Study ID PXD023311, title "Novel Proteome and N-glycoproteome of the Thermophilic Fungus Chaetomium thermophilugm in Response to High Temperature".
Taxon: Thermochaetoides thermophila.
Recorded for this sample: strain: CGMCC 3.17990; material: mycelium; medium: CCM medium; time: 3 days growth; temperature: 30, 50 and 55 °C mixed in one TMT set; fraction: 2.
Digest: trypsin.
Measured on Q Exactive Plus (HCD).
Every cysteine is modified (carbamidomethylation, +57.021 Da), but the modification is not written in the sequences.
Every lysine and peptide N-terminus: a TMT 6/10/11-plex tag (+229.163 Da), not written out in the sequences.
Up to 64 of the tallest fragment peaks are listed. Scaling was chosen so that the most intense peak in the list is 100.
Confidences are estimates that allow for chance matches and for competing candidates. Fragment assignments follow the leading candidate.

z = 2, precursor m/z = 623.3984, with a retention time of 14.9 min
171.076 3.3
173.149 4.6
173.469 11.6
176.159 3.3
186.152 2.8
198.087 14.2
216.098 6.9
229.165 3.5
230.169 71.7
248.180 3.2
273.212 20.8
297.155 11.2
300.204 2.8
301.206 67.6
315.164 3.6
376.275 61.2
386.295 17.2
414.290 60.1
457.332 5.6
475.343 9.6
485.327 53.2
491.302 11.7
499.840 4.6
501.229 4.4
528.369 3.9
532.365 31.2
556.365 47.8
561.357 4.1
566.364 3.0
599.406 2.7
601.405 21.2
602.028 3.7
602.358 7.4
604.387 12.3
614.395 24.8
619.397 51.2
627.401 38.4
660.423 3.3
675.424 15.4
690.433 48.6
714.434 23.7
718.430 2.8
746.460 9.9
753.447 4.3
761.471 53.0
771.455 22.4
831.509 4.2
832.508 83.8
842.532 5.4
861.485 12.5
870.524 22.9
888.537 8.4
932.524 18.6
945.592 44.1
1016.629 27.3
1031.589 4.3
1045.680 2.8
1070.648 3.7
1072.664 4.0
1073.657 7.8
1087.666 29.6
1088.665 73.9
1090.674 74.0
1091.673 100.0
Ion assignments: 376.28: y1 +K, 475.34: y2 +V, 532.37: y3 +G, 619.40: y4 +S, 690.43: y5 +A, 761.47: y6 +A, 832.51: y7 +A, 945.59: y8 +I, 301.21: b1 +A, 414.29: b2 +I, 485.33: b3 +A, 556.37: b4 +A, 627.40: b5 +A, 714.43: b6 +S, 771.46: b7 +G, 870.52: b8 +V, 753.45: b7-H2O, 273.21: a1, 386.30: a2, 457.33: a3, 528.37: a4, 599.41: a5, 842.53: a8, 614.40: precursor-H2O 2+, 198.09: ASG-H2O internal, 216.10: ASG internal, 315.16: ASGV internal, 230.17: intact tag
Leading candidate: AIAAASGVK
Est. probability: 0.99
Theoretical neutral mass: 1244.7858 Da | Mass error: -2.9 ppm | Intensity explained: 63% | Backbone bonds with an ion: 8 of 8 | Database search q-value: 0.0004 | Protein: very-long-chain enoyl-CoA reductase (CTHT_0001860, G0RZ65) | Organism: Chaetomium thermophilum | Measured neutral mass: 1244.782 Da | Order not shown by the fragments: none